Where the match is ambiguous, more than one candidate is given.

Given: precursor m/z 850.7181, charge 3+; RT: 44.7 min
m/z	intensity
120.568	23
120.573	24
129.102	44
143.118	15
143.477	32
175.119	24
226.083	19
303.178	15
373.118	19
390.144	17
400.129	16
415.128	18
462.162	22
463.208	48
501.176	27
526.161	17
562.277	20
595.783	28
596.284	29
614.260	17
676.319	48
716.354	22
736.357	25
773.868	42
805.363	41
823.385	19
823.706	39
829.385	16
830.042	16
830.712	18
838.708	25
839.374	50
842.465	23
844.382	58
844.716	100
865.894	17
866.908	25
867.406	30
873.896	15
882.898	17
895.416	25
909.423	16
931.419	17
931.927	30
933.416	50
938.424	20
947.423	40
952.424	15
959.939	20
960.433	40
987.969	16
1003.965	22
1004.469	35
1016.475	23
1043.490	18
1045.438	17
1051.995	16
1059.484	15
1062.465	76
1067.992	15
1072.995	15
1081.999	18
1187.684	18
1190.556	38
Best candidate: unidentified
Neutral mass: 2549.132 Da

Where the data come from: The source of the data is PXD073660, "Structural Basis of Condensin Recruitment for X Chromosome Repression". Sample organism: Caenorhabditis elegans. Experimental condition: treatment: BS3 cross-linking; dose: 0.5 mM BS3; extract: in-gel trypsin digest of cross-linked bands. Digestion was done with trypsin. Instrument for these spectra: Orbitrap Ascend.